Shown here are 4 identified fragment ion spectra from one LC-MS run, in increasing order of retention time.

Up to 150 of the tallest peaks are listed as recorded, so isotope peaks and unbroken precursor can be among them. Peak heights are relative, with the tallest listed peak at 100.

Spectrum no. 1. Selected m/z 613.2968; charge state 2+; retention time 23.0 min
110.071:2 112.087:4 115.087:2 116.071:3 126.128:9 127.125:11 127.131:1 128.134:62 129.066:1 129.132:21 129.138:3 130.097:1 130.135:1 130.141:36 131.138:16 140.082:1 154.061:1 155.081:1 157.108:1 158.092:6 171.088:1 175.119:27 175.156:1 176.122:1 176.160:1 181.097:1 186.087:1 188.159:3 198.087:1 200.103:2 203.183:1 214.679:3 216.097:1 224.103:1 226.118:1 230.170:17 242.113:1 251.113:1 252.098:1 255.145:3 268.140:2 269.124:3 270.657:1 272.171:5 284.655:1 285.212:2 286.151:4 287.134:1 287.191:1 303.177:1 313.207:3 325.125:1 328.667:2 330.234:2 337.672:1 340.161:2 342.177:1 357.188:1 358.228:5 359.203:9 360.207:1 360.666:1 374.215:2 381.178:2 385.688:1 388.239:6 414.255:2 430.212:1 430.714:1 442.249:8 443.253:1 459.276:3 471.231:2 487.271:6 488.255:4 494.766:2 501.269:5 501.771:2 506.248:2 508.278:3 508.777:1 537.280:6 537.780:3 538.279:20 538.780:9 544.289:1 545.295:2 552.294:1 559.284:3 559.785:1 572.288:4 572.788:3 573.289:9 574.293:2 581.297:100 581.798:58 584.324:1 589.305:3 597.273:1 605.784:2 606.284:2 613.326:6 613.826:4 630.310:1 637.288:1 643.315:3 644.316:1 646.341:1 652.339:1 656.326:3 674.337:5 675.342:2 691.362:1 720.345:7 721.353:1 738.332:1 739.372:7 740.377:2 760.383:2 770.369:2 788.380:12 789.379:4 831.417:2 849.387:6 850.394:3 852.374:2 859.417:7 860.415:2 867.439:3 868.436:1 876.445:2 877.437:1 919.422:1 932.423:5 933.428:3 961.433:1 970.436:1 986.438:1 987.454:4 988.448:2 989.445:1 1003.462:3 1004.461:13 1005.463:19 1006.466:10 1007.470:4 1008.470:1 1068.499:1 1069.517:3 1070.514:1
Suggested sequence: [TMT6plex]-M[Oxidation]EMTNAQR [0.99]
Annotated peaks:
175.12: y1
303.18: y2
374.22: y3
488.26: y4
589.31: y5
720.35: y6
849.39: y7
506.25: b2
637.29: b3
738.33: b4
852.37: b5
157.11: y1-H2O
158.09: y1-NH3
286.15: y2-NH3
357.19: y3-NH3
471.23: y4-NH3
442.25: b2-CH4SO
573.29: b3-CH4SO
674.34: b4-CH4SO
788.38: b5-CH4SO
859.42: b6-CH4SO
581.30: prec-CH4SO++
112.09: Imm-R-NH3
230.17: tag ion
126.13: reporter ion
127.13: reporter ion
127.13: reporter ion
128.13: reporter ion
129.13: reporter ion
129.14: reporter ion
130.14: reporter ion
130.14: reporter ion
131.14: reporter ion
176.12: y1 13C
443.25: b2-CH4SO 13C
574.29: b3-CH4SO 13C
581.80: prec-CH4SO++ 13C
675.34: b4-CH4SO 13C
721.35: y6 13C
789.38: b5-CH4SO 13C
850.39: y7 13C
860.42: b6-CH4SO 13C

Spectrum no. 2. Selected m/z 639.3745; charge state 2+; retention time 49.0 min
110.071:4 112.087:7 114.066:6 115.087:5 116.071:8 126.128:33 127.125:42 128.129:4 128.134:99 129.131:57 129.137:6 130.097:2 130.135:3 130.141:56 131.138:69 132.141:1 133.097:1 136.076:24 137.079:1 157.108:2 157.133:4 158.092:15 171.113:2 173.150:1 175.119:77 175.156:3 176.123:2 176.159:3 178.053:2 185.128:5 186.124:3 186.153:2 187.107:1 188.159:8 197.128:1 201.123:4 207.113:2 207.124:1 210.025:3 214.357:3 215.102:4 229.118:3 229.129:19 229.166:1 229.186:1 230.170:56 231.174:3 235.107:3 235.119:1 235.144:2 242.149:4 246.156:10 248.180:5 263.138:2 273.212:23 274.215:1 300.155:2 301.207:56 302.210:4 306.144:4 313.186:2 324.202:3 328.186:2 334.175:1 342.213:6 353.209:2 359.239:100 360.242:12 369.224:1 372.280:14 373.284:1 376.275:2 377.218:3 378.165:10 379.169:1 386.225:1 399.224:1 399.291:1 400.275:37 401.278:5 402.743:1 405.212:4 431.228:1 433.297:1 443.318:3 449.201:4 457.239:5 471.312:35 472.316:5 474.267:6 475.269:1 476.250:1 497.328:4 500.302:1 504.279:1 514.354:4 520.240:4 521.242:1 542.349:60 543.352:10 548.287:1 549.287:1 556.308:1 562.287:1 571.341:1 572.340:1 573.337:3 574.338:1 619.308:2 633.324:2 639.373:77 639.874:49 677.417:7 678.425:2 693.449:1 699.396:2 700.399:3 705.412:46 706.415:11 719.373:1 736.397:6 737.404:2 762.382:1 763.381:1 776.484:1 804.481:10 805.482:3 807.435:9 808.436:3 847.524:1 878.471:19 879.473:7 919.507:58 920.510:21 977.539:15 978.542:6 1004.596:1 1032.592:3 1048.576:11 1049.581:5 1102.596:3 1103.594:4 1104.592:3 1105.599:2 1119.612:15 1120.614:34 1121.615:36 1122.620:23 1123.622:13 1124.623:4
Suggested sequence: [TMT6plex]-AVAAYVDIAR [0.99]
Annotated peaks:
175.12: y1
246.16: y2
359.24: y3
474.27: y4
573.34: y5
736.40: y6
807.44: y7
878.47: y8
977.54: y9
301.21: b1
400.28: b2
471.31: b3
542.35: b4
705.41: b5
804.48: b6
919.51: b7
1032.59: b8
157.11: y1-H2O
158.09: y1-NH3
229.13: y2-NH3
342.21: y3-NH3
457.24: y4-NH3
556.31: y5-NH3
719.37: y6-NH3
431.23: y8-NH3++
273.21: a1
372.28: a2
443.32: a3
514.35: a4
677.42: a5
776.48: a6
1004.60: a8
639.37: prec++
157.13: IA-CO internal
171.11: VA internal
185.13: IA internal
187.11: VD-CO internal
201.12: DI-CO internal
207.11: AY-CO internal
215.10: VD internal
229.12: DI internal
235.11: AY internal
235.14: YV-CO internal
242.15: VAA internal
263.14: YV internal
300.16: DIA internal
306.14: AAY internal
328.19: VDI internal
334.18: AYV internal
378.17: YVD internal
399.22: VDIA internal
405.21: VAAY internal
449.20: AYVD internal
112.09: Imm-R-NH3
136.08: Imm-Y
230.17: tag ion
126.13: reporter ion
127.13: reporter ion
128.13: reporter ion
128.13: reporter ion
129.13: reporter ion
129.14: reporter ion
130.14: reporter ion
130.14: reporter ion
131.14: reporter ion
132.14: reporter ion 13C
137.08: Imm-Y 13C
176.12: y1 13C
231.17: tag ion 13C
274.22: a1 13C
302.21: b1 13C
360.24: y3 13C
373.28: a2 13C
379.17: YVD internal 13C
401.28: b2 13C
472.32: b3 13C
475.27: y4 13C
543.35: b4 13C
574.34: y5 13C
639.87: prec++ 13C
678.43: a5 13C
706.42: b5 13C
737.40: y6 13C
805.48: b6 13C
808.44: y7 13C
879.47: y8 13C
920.51: b7 13C
978.54: y9 13C

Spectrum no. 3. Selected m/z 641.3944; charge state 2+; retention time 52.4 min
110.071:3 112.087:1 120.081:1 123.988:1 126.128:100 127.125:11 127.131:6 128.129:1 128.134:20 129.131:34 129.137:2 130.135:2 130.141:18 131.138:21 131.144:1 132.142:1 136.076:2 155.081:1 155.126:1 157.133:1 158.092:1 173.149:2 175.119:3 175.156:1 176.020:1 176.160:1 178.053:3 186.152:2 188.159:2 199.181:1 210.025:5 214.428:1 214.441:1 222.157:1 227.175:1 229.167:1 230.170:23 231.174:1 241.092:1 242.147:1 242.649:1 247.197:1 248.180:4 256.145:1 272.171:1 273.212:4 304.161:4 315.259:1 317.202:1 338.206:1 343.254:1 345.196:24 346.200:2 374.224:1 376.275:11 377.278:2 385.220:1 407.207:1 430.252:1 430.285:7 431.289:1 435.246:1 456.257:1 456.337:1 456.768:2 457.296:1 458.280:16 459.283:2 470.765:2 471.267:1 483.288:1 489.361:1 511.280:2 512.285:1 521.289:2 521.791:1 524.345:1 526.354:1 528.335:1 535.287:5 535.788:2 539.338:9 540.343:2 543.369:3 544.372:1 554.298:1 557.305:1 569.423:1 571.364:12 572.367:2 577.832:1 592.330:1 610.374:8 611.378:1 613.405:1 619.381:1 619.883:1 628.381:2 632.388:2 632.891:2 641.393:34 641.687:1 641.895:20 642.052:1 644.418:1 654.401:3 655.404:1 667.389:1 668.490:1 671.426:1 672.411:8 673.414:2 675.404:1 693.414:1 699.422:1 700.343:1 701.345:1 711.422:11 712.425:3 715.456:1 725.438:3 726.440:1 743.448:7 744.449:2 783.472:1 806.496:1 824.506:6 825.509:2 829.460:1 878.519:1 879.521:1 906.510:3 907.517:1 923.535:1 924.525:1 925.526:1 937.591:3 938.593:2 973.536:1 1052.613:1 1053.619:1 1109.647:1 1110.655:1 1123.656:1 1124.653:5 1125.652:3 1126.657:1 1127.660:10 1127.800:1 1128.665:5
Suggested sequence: [TMT6plex]-DLLTAYK[TMT6plex] [0.99]
Annotated peaks:
376.28: y1
539.34: y2
610.37: y3
711.42: y4
824.51: y5
937.59: y6
345.20: b1
458.28: b2
571.36: b3
672.41: b4
743.45: b5
906.51: b6
693.41: y4-H2O
806.50: y5-H2O
654.40: b4-H2O
725.44: b5-H2O
317.20: a1
430.29: a2
543.37: a3
644.42: a4
715.46: a5
878.52: a6
632.39: prec-H2O++
641.39: prec++
199.18: LL-CO internal
227.18: LL internal
136.08: Imm-Y
230.17: tag ion
126.13: reporter ion
127.13: reporter ion
127.13: reporter ion
128.13: reporter ion
128.13: reporter ion
129.13: reporter ion
129.14: reporter ion
130.14: reporter ion
130.14: reporter ion
131.14: reporter ion
131.14: reporter ion
132.14: reporter ion 13C
231.17: tag ion 13C
346.20: b1 13C
377.28: y1 13C
431.29: a2 13C
459.28: b2 13C
540.34: y2 13C
544.37: a3 13C
572.37: b3 13C
611.38: y3 13C
632.89: prec-H2O++ 13C
641.90: prec++ 13C
655.40: b4-H2O 13C
673.41: b4 13C
712.43: y4 13C
726.44: b5-H2O 13C
744.45: b5 13C
825.51: y5 13C
879.52: a6 13C
907.52: b6 13C
938.59: y6 13C

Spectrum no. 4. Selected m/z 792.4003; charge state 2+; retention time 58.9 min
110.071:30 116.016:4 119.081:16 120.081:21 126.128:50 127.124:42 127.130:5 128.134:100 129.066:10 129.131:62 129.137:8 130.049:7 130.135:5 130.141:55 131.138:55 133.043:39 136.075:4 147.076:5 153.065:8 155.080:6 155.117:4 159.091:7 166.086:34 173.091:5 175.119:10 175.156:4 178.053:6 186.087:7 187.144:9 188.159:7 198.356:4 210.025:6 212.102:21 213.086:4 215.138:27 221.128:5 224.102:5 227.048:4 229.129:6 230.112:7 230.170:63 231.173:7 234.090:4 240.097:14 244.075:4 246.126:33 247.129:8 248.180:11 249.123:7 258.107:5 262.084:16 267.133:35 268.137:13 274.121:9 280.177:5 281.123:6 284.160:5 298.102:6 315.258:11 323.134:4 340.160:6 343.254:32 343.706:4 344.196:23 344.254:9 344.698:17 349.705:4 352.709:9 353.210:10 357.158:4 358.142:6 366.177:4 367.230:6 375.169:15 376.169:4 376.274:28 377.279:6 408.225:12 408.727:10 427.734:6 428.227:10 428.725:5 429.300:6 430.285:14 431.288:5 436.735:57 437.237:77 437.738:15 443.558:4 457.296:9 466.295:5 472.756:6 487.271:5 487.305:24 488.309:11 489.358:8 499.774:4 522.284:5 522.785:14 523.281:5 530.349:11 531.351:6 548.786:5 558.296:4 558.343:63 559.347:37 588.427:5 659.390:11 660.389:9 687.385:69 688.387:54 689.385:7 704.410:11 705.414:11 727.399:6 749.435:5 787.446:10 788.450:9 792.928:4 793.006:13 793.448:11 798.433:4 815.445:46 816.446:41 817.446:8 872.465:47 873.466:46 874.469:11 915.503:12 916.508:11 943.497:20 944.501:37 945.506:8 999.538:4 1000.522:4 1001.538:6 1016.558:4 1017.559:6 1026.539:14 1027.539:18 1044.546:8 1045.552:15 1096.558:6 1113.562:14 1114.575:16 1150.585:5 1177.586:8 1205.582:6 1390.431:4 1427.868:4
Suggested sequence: [TMT6plex]-LSGAEQGATC[Carbamidomethyl]ITF [0.99]
Annotated peaks:
166.09: y1
267.13: y2
343.25: b1
430.29: b2
487.31: b3
558.34: b4
687.39: b5
815.45: b6
872.47: b7
943.50: b8
1044.55: b9
249.12: y2-H2O
1026.54: b9-H2O
315.26: a1
530.35: a4
659.39: a5
787.45: a6
915.50: a8
1016.56: a9
212.10: GAT-H2O internal
230.11: GAT internal
240.10: GAE-H2O internal
258.11: GAE internal
357.16: TC[Carbamidomethyl]I-H2O internal
375.17: TC[Carbamidomethyl]I internal
120.08: Imm-F
133.04: Imm-C(cam)
230.17: tag ion
126.13: reporter ion
127.12: reporter ion
127.13: reporter ion
128.13: reporter ion
129.13: reporter ion
129.14: reporter ion
130.14: reporter ion
130.14: reporter ion
131.14: reporter ion
231.17: tag ion 13C
268.14: y2 13C
344.25: b1 13C
376.17: TC[Carbamidomethyl]I internal 13C
431.29: b2 13C
488.31: b3 13C
531.35: a4 13C
559.35: b4 13C
660.39: a5 13C
688.39: b5 13C
689.39: b5 13C2
788.45: a6 13C
816.45: b6 13C
817.45: b6 13C2
873.47: b7 13C
874.47: b7 13C2
916.51: a8 13C

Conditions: Digested with trypsin.